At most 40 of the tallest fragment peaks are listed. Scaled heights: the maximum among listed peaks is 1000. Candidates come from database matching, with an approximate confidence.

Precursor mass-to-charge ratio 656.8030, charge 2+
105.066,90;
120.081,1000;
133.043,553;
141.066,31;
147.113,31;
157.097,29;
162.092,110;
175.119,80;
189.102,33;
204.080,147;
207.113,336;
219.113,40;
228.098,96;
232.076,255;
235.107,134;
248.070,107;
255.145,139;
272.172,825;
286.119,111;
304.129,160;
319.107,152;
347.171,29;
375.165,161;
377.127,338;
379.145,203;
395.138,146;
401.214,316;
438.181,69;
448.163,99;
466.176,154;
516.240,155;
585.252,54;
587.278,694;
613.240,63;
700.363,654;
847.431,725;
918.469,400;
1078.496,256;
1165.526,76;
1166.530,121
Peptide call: FSC[Carbamidomethyl]AFIADEPR
Confidence: 99%
Also possible: none found
PTMs: carbamidomethylation on C3 | Precursor error: -0.2 ppm | Explained intensity: 89% | Bond coverage: 10 of 10 | Measured neutral mass: 1311.591 Da
Explained peaks: y_1 +R = 175.119, y_2 +P = 272.172, y_3 +E = 401.214, y_4 +D = 516.240, y_5 +A = 587.278, y_6 +I = 700.363, y_7 +F = 847.431, y_8 +A = 918.469, y_9 +C[Carbamidomethyl] = 1078.496, y_10 +S = 1165.526, b_2 +FS = 235.107, b_3 +C[Carbamidomethyl] = 395.138, b_4 +A = 466.176, b_5 +F = 613.240, y_2-NH3 = 255.145, b_3-H2O = 377.127, b_4-H2O = 448.163, a_2 = 207.113, a_4 = 438.181, a_5 = 585.252, int. C[Carbamidomethyl]A-CO = 204.080, int. AF = 219.113, int. C[Carbamidomethyl]A = 232.076, int. SC[Carbamidomethyl] = 248.070, int. SC[Carbamidomethyl]A = 319.107, int. C[Carbamidomethyl]AF = 379.145, immonium F = 120.081, immonium C(cam) = 133.043

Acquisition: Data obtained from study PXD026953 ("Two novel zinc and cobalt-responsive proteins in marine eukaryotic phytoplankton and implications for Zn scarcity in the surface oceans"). Sample details: organism: Thalassiosira pseudonana; strain: CCMP1335; material: whole cells; treatment: zinc added (no cobalt); time: log phase; medium: EDTA-buffered trace metal seawater medium. The digesting enzyme was trypsin. MS/MS acquired on Q Exactive.